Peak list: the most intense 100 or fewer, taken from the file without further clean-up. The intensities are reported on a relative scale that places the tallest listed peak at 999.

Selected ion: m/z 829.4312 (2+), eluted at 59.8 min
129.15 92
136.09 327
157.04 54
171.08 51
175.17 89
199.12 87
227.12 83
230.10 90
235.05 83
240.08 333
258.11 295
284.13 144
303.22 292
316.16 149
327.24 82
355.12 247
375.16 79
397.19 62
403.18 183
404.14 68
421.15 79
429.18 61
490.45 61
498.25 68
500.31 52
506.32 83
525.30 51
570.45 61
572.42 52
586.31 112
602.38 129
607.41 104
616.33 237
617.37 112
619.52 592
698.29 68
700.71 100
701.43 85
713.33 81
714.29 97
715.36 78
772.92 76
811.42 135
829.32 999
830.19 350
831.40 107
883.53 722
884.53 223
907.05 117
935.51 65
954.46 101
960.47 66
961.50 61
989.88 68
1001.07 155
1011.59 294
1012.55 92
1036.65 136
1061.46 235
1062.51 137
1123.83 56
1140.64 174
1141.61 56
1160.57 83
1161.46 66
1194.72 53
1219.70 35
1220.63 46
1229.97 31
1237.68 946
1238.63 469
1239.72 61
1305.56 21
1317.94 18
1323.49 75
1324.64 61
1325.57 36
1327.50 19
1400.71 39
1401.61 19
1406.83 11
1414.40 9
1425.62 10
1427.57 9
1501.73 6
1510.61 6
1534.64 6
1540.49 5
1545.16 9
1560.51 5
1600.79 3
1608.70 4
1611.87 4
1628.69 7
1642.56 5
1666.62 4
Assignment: [Acetyl]-AGSYPEGAPAILADKR 0.99
PTMs: acetylation on the N-terminus
Monoisotopic mass: 1656.8471 Da
Precursor error: +0.4 ppm
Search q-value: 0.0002
Neutral mass: 1656.848 Da
Order taken from the database: P9-I11, L12-D14
Fragment assignments: 175.17 y(1), 303.22 y(2), 602.38 y(5), 883.53 y(8), 954.46 y(9), 1011.59 y(10), 506.32 y(10)^2, 1140.64 y(11), 1237.68 y(12), 619.52 y(12)^2, 1400.71 y(13), 772.92 y(15)^2, 171.08 b(2), 258.11 b(3), 421.15 b(4), 157.04 y(1)-H2O, 1219.70 y(12)-H2O, 1220.63 y(12)-NH3, 240.08 b(3)-H2O, 403.18 b(4)-H2O, 500.31 b(5)-H2O, 230.10 a(3), 136.09 Y immonium, 884.53 y(8) isotope, 1012.55 y(10) isotope, 1238.63 y(12) isotope, 1401.61 y(13) isotope

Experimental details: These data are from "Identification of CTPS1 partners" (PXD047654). In terms of species, the sample is from Homo sapiens. Sample conditions: strain: HEK293T; material: cells; extract: GFP-Trap immunoprecipitate, on-bead tryptic digest. Cleavage enzyme: trypsin. Acquisition: HCD on Orbitrap Fusion. Fragment tolerance: 0.5 m/z.